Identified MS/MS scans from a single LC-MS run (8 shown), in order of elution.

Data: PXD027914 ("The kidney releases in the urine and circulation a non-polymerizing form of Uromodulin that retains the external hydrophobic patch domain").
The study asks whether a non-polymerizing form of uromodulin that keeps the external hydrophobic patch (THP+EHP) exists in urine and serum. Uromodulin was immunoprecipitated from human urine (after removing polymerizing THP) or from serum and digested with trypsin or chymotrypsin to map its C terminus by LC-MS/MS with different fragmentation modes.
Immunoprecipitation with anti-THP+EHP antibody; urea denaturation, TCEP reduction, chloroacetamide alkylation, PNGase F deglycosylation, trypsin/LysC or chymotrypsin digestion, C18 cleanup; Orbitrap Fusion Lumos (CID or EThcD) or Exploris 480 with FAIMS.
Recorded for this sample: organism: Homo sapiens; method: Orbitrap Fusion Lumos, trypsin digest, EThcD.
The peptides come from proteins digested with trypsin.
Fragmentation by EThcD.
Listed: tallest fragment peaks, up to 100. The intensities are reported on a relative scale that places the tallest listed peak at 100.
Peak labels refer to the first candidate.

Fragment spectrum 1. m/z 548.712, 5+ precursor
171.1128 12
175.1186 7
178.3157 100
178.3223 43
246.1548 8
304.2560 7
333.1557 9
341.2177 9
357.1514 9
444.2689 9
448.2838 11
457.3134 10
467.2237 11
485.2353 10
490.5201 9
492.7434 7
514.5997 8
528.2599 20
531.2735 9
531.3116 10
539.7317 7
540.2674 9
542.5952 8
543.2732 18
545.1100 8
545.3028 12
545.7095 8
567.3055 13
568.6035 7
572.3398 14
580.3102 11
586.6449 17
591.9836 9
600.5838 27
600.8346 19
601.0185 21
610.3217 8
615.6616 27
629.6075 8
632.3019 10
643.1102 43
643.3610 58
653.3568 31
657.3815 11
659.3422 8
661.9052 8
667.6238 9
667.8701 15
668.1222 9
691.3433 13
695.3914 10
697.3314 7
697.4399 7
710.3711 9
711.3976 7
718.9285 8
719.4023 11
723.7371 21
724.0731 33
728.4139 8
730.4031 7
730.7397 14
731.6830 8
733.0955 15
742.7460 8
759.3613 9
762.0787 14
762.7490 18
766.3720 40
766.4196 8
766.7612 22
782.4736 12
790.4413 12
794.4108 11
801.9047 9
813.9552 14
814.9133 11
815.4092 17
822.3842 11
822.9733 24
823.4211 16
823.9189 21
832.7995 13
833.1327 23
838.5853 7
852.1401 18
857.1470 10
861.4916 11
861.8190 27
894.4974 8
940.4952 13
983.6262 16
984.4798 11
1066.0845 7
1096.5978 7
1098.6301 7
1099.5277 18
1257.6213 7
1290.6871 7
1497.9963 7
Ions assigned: 175.1186: y1 +R, 591.9836: y18^3, 615.6616: y19^3 +A, 653.3568: y20^3 +I, 857.1470: y26^3, 444.2689: z4, 657.3815: z7 +AAA, 728.4139: z8 +A, 940.4952: z10 +DP, 1096.5978: z11 +R, 766.4196: z16^2, 586.6449: z18^3 +EP, 610.3217: z19^3 +A, 723.7371: z22^3 +KVI, 762.0787: z23^3 +D, 832.7995: z25^3 +IV, 171.1128: b2 +GL, 341.2177: b4 +GI, 782.4736: b8, 448.2838: b9^2 +I, 457.3134: c5, 572.3398: c6 +D, 983.6262: c10, 661.9052: c13^2 +EPL, 718.9285: c15^2 +GG, 822.9733: c17^2 +AH, 601.0185: c18^3 +R, 695.3914: c21^3 +DPA, 742.7460: c23^3 +AA, 861.4916: c27^3, 545.1100: parent-18^5, 545.3028: parent-17^5, 724.0731: z22^3+i, 833.1327: z25^3+i, 861.8190: c27^3+i
Hits:
1) GLGIVDKVIAEPLGGAHRDPAAAAATIR, 99%
Calculated monoisotopic mass: 2738.5191 Da; Backbone bonds with an ion: 18 of 27; Neutral mass: 2738.524 Da; Residues the ladder does not order: G1-L2, K7-V8, E11-P12, A16-H17, D19-P20, A25-I27

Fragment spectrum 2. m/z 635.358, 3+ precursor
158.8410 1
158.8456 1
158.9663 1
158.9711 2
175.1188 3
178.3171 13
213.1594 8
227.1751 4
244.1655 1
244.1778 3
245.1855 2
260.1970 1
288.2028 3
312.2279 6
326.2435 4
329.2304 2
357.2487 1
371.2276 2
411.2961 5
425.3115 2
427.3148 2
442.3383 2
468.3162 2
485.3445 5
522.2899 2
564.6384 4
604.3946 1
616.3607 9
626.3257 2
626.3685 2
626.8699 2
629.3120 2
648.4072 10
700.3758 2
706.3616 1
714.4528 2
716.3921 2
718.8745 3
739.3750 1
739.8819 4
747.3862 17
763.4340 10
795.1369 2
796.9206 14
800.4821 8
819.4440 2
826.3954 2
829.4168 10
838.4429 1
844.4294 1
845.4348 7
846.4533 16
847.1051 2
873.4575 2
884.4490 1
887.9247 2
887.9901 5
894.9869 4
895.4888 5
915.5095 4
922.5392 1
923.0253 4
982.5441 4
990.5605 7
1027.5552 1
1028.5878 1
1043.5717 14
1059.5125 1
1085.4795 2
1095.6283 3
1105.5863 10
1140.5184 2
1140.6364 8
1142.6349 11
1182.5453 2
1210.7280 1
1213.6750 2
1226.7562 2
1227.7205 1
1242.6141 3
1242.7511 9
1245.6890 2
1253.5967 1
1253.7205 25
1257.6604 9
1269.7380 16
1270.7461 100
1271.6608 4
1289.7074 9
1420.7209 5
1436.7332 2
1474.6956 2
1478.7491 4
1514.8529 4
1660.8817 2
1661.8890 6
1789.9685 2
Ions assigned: 260.1970: y2 +LK, 1436.7332: y12, 718.8745: y12^2, 747.3862: y13^2 +G, 796.9206: y14^2 +V, 846.4533: y15^2 +V, 564.6384: y15^3, 244.1778: z2 +LK, 616.3607: z5 +KPM[Oxidation], 800.4821: z7 +AI, 915.5095: z8 +D, 1028.5878: z9 +I, 1142.6349: z10 +N, 1257.6604: z11 +D, 1420.7209: z12 +Y, 739.3750: z13^2 +G, 838.4429: z15^2 +VV, 894.9869: z16^2 +L, 213.1594: b2 +VL, 312.2279: b3 +V, 411.2961: b4 +V, 468.3162: b5 +G, 485.3445: c5, 648.4072: c6 +Y, 763.4340: c7 +D, 990.5605: c9 +NI, 1105.5863: c10 +D, 1289.7074: c12 +AI, 1514.8529: c14 +KP, 1661.8890: c15 +M[Oxidation], 887.9901: c16^2 +L, 1140.6364: y10-18, 245.1855: z2+1, 1478.7491: z13+1, 1789.9685: z16+1, 427.3148: c4-1, 1660.8817: c15-1, 895.4888: z16^2+i
Hits:
1) VLVVGYDNIDAIKPM[Oxidation]LK, 99%
Calculated monoisotopic mass: 1903.0489 Da; Backbone bonds with an ion: 14 of 16; Neutral mass: 1903.052 Da; Residues the ladder does not order: A11-I12, K13-P14
Another precursor seems to contribute: LLVVEDEALLR, 2+, precursor 635.37. Ions: 175.1188: y1, 227.1751: b2, 288.2028: y2, 326.2435: b3, 425.3115: b4, 716.3921: y6, 845.4348: y7, 982.5441: b9, 1043.5717: y9, 1095.6283: b10

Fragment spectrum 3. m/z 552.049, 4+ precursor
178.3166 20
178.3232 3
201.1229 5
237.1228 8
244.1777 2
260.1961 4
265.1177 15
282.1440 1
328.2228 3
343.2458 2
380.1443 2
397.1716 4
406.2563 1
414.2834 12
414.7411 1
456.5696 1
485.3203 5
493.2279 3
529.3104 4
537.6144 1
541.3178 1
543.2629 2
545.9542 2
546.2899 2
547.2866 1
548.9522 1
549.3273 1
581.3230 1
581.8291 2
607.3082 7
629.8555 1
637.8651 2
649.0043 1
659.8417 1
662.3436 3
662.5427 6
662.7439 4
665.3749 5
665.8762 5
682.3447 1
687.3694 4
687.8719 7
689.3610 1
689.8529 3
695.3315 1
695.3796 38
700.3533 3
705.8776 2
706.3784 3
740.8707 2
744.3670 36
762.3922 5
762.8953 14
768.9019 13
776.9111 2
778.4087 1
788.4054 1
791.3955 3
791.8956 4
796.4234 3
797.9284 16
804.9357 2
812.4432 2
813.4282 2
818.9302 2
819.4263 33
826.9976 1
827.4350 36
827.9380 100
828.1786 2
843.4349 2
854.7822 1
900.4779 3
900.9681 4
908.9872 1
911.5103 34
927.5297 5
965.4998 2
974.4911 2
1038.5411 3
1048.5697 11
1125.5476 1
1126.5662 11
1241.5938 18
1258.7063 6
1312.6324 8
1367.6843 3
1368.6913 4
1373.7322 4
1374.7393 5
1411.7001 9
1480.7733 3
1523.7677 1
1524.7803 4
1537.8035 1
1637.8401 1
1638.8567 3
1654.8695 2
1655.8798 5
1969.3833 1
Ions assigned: 549.3273: y9^2, 778.4087: y13^2, 649.0043: y16^3 +ELF, 406.2563: z3 +FKK, 414.7411: z7^2, 541.3178: z9^2 +RP, 705.8776: z12^2 +EAE, 900.4779: z15^2 +LFE, 796.4234: c6, 1125.5476: c9 +EAE, 689.8529: c11^2 +RP, 900.9681: c15^2, 974.4911: c16^2 +F, 1038.5411: c17^2 +K, 1537.8035: y13-18, 843.4349: y14-17^2, 260.1961: z2+1, 706.3784: z12^2+i
Hits:
1) LFELFEEAERPEPPVFKK, 90%
Calculated monoisotopic mass: 2204.1518 Da; Backbone bonds with an ion: 9 of 17; Neutral mass: 2204.167 Da; Residues the ladder does not order: L1-F2, L4-F5, E7-E9, R10-P11, E12-V15

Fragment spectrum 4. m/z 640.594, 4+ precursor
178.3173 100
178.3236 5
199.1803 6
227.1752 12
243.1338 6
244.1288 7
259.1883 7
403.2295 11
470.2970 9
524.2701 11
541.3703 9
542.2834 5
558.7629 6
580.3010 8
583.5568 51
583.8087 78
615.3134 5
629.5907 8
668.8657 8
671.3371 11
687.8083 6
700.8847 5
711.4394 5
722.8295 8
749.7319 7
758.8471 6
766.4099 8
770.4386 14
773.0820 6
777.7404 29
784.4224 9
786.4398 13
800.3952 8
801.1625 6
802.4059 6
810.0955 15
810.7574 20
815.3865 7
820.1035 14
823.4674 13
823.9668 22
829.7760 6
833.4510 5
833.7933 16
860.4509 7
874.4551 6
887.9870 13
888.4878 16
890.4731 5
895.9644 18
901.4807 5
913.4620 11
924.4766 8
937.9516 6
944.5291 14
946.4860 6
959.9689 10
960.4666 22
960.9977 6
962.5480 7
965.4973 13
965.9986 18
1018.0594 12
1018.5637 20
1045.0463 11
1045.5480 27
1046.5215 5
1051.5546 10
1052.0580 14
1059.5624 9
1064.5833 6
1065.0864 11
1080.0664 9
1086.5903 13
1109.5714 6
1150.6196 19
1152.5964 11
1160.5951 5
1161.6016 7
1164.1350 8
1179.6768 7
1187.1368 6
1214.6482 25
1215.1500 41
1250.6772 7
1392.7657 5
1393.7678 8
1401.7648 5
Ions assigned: 890.4731: y7, 766.4099: y13^2, 1059.5624: y18^2, 773.0820: y21^3 +AAG, 259.1883: z2 +KK, 874.4551: z7, 580.3010: z10^2 +LGD, 700.8847: z12^2 +KL, 895.9644: z15^2 +QFD, 946.4860: z16^2 +T, 1051.5546: z18^2 +IP, 1080.0664: z19^2 +G, 243.1338: b2 +LE, 770.4386: c8, 1160.5951: c11 +QFD, 1401.7648: c13 +KL, 786.4398: c15^2 +LG, 965.4973: c18^2 +DNE, 810.7574: c22^3, 470.2970: internal DKLL, 965.9986: c18^2+i, 1052.0580: z18^2+i, 1161.6016: c11+i
Hits:
1) LEAAGIPTQFDKLLGDNEC[Carbamidomethyl]LVKK, 99%
Calculated monoisotopic mass: 2558.3414 Da; Backbone bonds with an ion: 13 of 22; Neutral mass: 2558.347 Da; Residues the ladder does not order: L1-E2, I6-P7, Q9-F10, K12-L13, L14-G15, N17-E18, C19-V21

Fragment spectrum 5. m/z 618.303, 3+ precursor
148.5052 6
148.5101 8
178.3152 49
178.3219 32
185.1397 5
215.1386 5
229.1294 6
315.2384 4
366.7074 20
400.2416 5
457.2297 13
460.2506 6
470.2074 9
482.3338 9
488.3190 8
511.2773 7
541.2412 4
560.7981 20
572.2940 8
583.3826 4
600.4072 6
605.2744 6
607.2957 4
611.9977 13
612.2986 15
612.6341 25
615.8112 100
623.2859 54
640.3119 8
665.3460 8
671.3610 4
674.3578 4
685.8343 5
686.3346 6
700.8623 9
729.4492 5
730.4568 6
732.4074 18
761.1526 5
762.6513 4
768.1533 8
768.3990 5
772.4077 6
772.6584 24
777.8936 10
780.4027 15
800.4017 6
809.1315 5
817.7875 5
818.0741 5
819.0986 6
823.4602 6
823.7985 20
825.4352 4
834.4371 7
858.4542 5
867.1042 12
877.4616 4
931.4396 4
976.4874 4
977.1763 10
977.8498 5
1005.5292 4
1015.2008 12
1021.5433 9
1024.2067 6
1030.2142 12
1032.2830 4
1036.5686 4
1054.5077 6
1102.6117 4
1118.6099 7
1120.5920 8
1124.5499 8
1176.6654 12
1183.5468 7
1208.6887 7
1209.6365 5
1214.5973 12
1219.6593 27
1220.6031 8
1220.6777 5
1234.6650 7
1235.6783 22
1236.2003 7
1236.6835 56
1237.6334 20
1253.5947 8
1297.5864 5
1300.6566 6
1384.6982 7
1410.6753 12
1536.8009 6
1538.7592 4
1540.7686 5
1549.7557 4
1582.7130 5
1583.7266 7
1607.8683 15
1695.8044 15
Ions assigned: 460.2506: y4, 572.2940: y10^2, 615.8112: y11^2 +S, 665.3460: y12^2 +V, 700.8623: y13^2 +A, 671.3610: z6, 800.4017: z7 +E, 931.4396: z8 +M, 1214.5973: z11 +SPV, 1384.6982: z13 +AV, 623.2859: b6, 470.2074: c4, 541.2412: c5 +A, 640.3119: c6 +V, 1054.5077: c10, 1183.5468: c11 +E, 1297.5864: c12 +N, 1410.6753: c13 +L, 1582.7130: c15 +DG, 1695.8044: c16 +L, 607.2957: y11-17^2, 605.2744: b6-18, 612.2986: parent-18^3, 612.6341: parent-18^3+i, 1583.7266: c15+i
Hits:
1) GMTYAVSPVMENLDGLR, 99%
Calculated monoisotopic mass: 1851.8859 Da; Backbone bonds with an ion: 11 of 16; Neutral mass: 1851.887 Da; Residues the ladder does not order: G1-Y4, P8-V9, D14-G15

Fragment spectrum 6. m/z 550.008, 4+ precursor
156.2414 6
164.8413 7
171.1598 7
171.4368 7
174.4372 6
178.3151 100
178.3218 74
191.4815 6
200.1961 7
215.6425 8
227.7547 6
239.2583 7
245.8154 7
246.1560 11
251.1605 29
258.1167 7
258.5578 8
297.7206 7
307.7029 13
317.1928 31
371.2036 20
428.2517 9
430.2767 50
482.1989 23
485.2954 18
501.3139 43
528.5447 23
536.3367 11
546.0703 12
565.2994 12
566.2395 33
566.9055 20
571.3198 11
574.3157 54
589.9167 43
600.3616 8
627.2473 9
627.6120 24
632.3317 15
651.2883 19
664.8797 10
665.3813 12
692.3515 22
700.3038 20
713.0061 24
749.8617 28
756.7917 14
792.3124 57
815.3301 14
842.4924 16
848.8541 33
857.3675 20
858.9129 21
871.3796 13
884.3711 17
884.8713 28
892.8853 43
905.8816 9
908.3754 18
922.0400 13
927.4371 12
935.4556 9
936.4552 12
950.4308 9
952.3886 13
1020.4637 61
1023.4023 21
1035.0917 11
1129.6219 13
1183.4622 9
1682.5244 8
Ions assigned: 246.1560: y2 +AR, 317.1928: y3 +A, 430.2767: y4 +L, 215.6425: y4^2, 501.3139: y5 +A, 251.1605: y5^2, 307.7029: y6^2 +I, 574.3157: y10^2, 935.4556: y16^2, 485.2954: z5, 692.3515: z12^2, 749.8617: z13^2 +D, 858.9129: z15^2 +AF, 927.4371: z16^2 +H, 756.7917: b12^2, 792.3124: b13^2 +A, 528.5447: b13^3, 848.8541: b14^2 +I, 566.2395: b14^3, 884.3711: b15^2 +A, 589.9167: b15^3, 627.6120: b16^3 +L, 651.2883: b17^3 +A, 482.1989: c4, 700.3038: c6 +AF, 815.3301: c7 +D, 952.3886: c8 +H, 627.2473: c10^2 +DW, 857.3675: c14^2, 892.8853: c15^2 +A, 1020.4637: c18^2 +LAA, 1129.6219: y10-18, 884.8713: b15^2+i
Hits:
1) DPDHAFDHDWFEAIALAAR, 99%
Calculated monoisotopic mass: 2196.0025 Da; Backbone bonds with an ion: 14 of 18; Neutral mass: 2196.003 Da; Residues the ladder does not order: D1-D3, A5-F6, F11-E12

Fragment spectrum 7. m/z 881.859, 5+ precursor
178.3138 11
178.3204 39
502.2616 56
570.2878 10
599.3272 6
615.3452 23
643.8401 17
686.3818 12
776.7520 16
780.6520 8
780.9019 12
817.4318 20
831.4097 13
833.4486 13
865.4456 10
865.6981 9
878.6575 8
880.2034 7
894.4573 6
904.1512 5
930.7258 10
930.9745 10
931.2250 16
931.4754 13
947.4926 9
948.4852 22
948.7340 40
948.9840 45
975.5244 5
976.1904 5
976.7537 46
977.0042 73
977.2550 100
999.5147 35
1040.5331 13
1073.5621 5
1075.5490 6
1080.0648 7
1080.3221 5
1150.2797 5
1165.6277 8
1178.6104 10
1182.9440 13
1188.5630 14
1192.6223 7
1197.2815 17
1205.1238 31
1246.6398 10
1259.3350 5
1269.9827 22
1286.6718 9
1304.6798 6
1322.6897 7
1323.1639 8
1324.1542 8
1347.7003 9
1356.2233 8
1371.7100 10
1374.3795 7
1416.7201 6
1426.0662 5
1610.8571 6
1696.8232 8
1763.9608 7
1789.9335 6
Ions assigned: 502.2616: y4, 615.3452: y5 +I, 686.3818: y6 +A, 833.4486: y7 +F, 947.4926: y9 +GG, 1286.6718: y12 +PLE, 643.8401: y12^2, 975.5244: y27^3, 599.3272: z5, 817.4318: z7 +FA, 931.4754: z9 +GG, 999.5147: z19^2, 904.1512: z25^3, 1073.5621: z30^3, 1192.6223: z33^3 +ELD, 1304.6798: z36^3 +HAK, 1347.7003: z37^3 +E, 1040.5331: b28^3, 831.4097: c7, 1188.5630: c10 +ELD, 1696.8232: c15, 1205.1238: c21^2, 1197.2815: c33^3, 1269.9827: c35^3 +FA, 1416.7201: c39^3
Hits:
1) NYAEHAKELDNPVPTEPLLFIKPGSC[Carbamidomethyl]VVPLEGGFAIPTER, 90%
Calculated monoisotopic mass: 4404.2464 Da; Backbone bonds with an ion: 14 of 39; Neutral mass: 4404.259 Da; Residues the ladder does not order: N1-A3, H5-K7, E8-D10, N11-V13, P14-T15, E16-I21, K22-V28, P29-E31, P37-E39

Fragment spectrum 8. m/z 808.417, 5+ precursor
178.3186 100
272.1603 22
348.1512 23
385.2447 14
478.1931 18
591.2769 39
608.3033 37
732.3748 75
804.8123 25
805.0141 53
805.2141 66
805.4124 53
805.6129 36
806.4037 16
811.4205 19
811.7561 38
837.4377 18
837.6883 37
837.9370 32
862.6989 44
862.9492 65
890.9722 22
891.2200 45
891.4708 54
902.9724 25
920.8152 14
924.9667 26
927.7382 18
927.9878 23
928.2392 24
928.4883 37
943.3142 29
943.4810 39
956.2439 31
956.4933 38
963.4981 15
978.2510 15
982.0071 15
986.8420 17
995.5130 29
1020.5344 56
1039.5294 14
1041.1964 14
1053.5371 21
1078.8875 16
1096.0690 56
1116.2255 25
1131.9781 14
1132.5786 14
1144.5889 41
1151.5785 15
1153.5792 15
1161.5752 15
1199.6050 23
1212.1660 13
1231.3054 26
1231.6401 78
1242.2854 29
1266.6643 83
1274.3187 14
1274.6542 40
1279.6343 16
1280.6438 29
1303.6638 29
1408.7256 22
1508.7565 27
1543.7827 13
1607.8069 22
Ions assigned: 1408.7256: y14, 1153.5792: z11, 924.9667: z18^2, 811.4205: z23^3, 920.8152: z27^3, 963.4981: z28^3 +Q, 1144.5889: z33^3, 1231.3054: z35^3 +FI, 478.1931: b5, 591.2769: b6 +I, 348.1512: c4, 608.3033: c6 +FI, 806.4037: c8 +TP, 1020.5344: c10 +LT, 1151.5785: c11 +M, 1279.6343: c12 +Q, 1607.8069: c16, 1039.5294: c20^2, 1096.0690: c21^2 +L, 1266.6643: c24^2 +DLL, 1543.7827: c30^2, 1161.5752: c34^3, 1242.2854: c36^3 +IE, 1303.6638: c38^3 +LA, 804.8123: parent-18^5, 805.0141: parent-17^5, 272.1603: internal ALS, 805.2141: parent-17^5+i, 805.4124: parent-17^5+2i, 805.6129: parent-17^5+3i, 811.7561: z23^3+i, 1231.6401: z35^3+i
Hits:
1) GGSEFITPLTMQALSGHPVHLDLLDPAAEAAMGHIELAK, 99%
Calculated monoisotopic mass: 4037.0391 Da; Backbone bonds with an ion: 17 of 38; Neutral mass: 4037.049 Da; Residues the ladder does not order: G1-E4, T7-P8, L9-T10, A13-G16, H17-H20, D22-L24, P26-A28, E29-A30, A31-H34, I35-E36, L37-A38